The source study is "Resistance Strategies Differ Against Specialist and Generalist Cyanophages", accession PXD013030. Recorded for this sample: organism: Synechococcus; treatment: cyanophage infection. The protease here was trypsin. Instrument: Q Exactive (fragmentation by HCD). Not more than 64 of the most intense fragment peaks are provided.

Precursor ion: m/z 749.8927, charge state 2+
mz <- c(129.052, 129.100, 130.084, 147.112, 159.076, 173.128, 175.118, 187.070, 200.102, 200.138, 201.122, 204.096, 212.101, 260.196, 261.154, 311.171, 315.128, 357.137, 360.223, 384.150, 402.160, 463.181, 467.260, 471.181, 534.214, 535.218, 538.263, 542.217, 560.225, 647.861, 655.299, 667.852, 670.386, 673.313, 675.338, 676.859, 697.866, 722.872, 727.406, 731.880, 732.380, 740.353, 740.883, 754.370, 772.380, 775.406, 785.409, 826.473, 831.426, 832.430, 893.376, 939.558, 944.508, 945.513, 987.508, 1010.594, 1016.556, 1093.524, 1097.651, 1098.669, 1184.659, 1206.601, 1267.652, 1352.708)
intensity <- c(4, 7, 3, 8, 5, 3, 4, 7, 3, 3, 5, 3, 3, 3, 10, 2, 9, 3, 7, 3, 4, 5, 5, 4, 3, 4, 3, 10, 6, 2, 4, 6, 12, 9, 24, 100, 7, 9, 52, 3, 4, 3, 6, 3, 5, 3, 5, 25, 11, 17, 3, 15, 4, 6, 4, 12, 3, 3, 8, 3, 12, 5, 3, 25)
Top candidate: DAQSSALVGPNVVNK (secure)
Modifications: none
Formula: C63H107N19O23
Error: -5.2 ppm
Backbone bonds with an ion: 11 of 14
Residues the ladder does not order: D1-A2, P10-V12
Fragment annotation: 130.084 y1-NH3; 147.112 y1; 159.076 a2; 187.070 b2; 200.102 int(AQ); 212.101 int(PN); 261.154 y2; 311.171 int(PNV); 315.128 b3; 360.223 y3; 384.150 b4-H2O; 402.160 b4; 471.181 b5-H2O; 542.217 b6-H2O; 560.225 b6; 647.861 y13-H2O 2+; 655.299 b7-H2O; 670.386 y6; 673.313 b7; 727.406 y7; 740.883 parent-H2O 2+; 754.370 b8-H2O; 772.380 b8; 826.473 y8; 939.558 y9; 1010.594 y10; 1184.659 y12